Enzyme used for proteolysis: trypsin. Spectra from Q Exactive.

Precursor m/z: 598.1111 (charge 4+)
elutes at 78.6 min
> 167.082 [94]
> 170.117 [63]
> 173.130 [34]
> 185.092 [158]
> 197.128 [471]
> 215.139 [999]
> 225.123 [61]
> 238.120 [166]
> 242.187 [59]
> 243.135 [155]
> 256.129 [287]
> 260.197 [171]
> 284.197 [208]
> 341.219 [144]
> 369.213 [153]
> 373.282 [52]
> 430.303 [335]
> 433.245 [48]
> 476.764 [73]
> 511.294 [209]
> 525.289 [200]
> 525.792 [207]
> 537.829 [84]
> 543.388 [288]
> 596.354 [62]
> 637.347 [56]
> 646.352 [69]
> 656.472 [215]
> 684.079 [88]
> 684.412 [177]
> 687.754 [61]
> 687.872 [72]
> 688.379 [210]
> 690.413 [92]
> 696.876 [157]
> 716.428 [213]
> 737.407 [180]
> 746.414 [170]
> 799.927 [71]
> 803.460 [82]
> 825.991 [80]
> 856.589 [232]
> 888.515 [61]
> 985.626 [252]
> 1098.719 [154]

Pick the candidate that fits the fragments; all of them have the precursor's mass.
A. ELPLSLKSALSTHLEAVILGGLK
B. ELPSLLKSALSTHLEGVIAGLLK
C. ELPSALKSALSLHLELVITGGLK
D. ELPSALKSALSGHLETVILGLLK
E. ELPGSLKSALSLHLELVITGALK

D
Matched fragment ions of the b and y series: 4 for A, 7 for B, 6 for C, 14 for D and 4 for E.

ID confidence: very high, 99%
Peaks accounted for: y2 at 260.20 | y3 at 373.28 | y4 at 430.30 | y5 at 543.39 | y6 at 656.47 | y8 at 856.59 | y9 at 985.63 | y10 at 1098.72 | y13++ at 690.41 | y16++ at 825.99 | y20+++ at 684.08 | y21+++ at 716.43 | b2 at 243.14 | b13++ at 646.35 | y2-H2O at 242.19 | b2-H2O at 225.12 | b13-H2O++ at 637.35 | a2 at 215.14 | int PS-H2O at 167.08 | int PS at 185.09 | int PSA-H2O at 238.12 | int PSA at 256.13 | int ILG at 284.20 | int LPSA at 369.21 | y20+++ iso1 at 684.41